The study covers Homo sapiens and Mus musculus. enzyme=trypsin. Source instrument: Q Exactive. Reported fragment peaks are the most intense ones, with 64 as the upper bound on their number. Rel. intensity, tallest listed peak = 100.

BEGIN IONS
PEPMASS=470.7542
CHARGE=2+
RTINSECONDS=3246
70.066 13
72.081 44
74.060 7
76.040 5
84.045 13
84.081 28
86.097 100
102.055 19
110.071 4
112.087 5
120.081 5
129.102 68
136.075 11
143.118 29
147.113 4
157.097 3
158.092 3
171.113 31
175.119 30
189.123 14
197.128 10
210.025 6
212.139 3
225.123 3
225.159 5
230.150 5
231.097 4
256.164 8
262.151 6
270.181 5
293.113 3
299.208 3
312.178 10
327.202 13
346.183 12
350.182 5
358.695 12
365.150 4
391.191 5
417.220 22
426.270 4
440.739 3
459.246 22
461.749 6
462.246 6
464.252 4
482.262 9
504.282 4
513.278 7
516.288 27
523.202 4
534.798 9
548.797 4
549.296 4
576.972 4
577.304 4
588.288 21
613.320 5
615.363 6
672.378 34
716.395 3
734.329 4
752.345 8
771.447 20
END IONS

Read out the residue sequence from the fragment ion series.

Precursor neutral mass is 939.494 Da (m/z 470.7542, charge state 2+).

y series, reading in from the C-terminus, initial value water plus a proton (19.018):
y1 175.119: +156.101 = R
y2 312.178: +137.059 = H
y3 459.246: +147.068 = F
y4 588.288: +129.042 = E
Last y ion to whole peptide (MH+): 352.21 = a gap (residues unknown)

Series: b; read from: N-terminus; start: a proton (1.007):
b? 225.123: +224.116 = a gap (residues unknown)
b? 482.262: +257.139 = a gap that could be E + K, or R + T
Last b ion to MH+ minus water: 440.23 = a gap (residues unknown)

Given the precursor mass, the b ion at 225.123 and the y ion at 588.288 break bonds that are 128.10 apart: K

The steps fix (224.116 Da)KEFHR, where a mass stands for residues that they leave open.

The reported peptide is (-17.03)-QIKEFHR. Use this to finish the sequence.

(-17.03)-QI weighs 224.116, for the gap of 224.116.
Its calculated mass is 939.493 Da, and the precursor gives 939.494.

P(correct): 99%
Peak labels:
84.045 → a1
84.081 → immonium K-NH3
86.097 → immonium L/I
102.055 → immonium E
110.071 → immonium H
112.087 → immonium R-NH3
120.081 → immonium F
158.092 → y1-NH3
175.119 → y1
197.128 → a2
225.123 → b2
312.178 → y2
350.182 → y5-NH3^2
358.695 → y5^2
459.246 → y3
461.749 → precursor-H2O^2
464.252 → b4-H2O
482.262 → b4
588.288 → y4
Likely co-fragmented peptide: AVVGVVAGGGR/2 at m/z 471.28, with b2 171.113, b3 270.181, b4 327.202, y4 346.183, y5 417.220, b5 426.270, y6 516.288, y8 672.378, y9 771.447